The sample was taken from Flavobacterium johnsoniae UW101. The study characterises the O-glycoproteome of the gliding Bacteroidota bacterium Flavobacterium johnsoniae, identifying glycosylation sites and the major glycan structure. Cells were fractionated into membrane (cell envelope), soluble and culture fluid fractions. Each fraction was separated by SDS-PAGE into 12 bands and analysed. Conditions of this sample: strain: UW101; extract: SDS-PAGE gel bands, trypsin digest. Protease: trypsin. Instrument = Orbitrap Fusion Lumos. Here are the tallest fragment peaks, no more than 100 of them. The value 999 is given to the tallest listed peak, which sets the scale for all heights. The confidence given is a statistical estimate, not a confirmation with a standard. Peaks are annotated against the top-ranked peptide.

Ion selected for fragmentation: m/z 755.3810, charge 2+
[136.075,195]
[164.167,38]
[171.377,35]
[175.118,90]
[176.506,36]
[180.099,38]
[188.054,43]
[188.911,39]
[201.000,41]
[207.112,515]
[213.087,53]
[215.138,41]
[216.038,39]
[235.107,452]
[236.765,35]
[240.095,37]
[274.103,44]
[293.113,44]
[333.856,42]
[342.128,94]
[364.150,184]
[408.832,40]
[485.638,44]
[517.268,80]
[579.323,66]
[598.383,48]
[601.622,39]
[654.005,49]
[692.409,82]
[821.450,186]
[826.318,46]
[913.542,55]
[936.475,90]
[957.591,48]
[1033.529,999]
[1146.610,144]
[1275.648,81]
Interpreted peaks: y1 +R = 175.12; y5 = 579.32; y6 +L = 692.41; y7 +E = 821.45; y8 +D = 936.48; y9 +P = 1033.53; y9(2+) = 517.27; y10 +L = 1146.61; y11 +E = 1275.65; b2 +AY = 235.11; b3 +E = 364.15; a2 = 207.11; int(PD) = 213.09; int(YE) = 293.11; int(PDE) = 342.13; Imm-Y = 136.08
Call: AYELPDELSFAVR
Reliability: 0.99
Share of listed intensity explained: 79%
Species: Flavobacterium johnsoniae
Residues whose order the peaks leave open: A1-Y2, S9-V12